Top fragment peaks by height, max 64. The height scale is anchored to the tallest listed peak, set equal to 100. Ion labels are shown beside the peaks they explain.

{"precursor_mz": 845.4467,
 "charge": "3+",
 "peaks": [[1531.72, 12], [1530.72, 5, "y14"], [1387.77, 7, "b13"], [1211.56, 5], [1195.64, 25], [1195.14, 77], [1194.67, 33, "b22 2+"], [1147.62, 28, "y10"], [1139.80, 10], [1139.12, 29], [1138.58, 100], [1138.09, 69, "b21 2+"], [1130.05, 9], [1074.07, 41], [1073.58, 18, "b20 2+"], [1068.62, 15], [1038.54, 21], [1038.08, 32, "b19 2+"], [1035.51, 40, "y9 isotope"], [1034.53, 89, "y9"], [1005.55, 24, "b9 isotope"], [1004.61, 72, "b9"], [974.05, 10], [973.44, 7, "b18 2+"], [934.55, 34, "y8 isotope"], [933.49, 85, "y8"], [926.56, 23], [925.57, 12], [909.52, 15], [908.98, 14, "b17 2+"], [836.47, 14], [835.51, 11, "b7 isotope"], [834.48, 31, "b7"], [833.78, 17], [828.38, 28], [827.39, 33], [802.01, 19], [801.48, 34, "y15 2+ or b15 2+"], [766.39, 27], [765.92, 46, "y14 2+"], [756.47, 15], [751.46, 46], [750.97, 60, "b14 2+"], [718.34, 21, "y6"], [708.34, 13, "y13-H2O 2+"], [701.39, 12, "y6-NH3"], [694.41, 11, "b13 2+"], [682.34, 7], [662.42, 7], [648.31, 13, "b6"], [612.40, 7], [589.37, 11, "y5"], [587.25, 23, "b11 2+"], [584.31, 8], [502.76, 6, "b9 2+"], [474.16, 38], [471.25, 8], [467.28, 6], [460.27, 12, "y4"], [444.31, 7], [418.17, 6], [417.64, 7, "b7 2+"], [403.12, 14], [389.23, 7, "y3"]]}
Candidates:
  HIGNILWVAPASQITSQEEAELK (high)
Modifications: none | Formula: C113H180N30O36 | Error: +0.2 ppm | Intensity explained: 55% | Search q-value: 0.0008 | Measured neutral mass: 2533.318 Da | Residues whose order the peaks leave open: H1-L6, V8-A9, P10-A11, S12-Q13, S16-Q17

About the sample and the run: Sample conditions: organism: Sulfobacillus thermosulfidooxidans; strain: DSM 9293; genome: GCF_900176145.1; material: planktonic cells. The proteins underwent trypsin digestion. The data come from LTQ Orbitrap Elite. Fragment tolerance: 0.5 m/z.